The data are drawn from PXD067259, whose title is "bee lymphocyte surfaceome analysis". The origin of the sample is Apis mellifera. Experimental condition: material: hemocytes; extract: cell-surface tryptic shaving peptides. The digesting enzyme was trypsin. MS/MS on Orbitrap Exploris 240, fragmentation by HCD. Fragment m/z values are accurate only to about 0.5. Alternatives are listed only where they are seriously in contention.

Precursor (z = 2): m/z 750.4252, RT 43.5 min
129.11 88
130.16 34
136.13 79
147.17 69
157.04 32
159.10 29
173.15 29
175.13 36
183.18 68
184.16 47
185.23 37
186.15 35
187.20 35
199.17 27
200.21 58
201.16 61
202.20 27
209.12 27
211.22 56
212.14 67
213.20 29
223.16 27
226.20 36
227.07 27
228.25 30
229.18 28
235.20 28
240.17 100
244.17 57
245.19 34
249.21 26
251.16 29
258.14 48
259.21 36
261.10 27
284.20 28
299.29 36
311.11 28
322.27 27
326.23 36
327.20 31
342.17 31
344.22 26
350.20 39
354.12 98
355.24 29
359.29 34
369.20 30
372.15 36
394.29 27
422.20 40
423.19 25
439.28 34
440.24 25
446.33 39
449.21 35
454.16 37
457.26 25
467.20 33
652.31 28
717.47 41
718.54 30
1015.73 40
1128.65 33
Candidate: EQNINAISLASIVK
Confidence: 0.99
Error: +0.2 ppm
Intensity explained: 28%
Cleavages seen: 7 of 13
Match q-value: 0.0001
From protein: alpha-glucosidase (552381, A0A7M7RD50)
Organism: Apis mellifera
Assignments:
y1-H2O+ 129.11
y1+ 147.17
b2-H2O+ 240.17
b2+ 258.14
a3+ 344.22
b3-H2O+ 354.12
y3+ 359.29
b3+ 372.15
y4+ 446.33
a4+ 457.26
b6-H2O+ 652.31
y7+ 717.47
y10+ 1015.73
y11+ 1128.65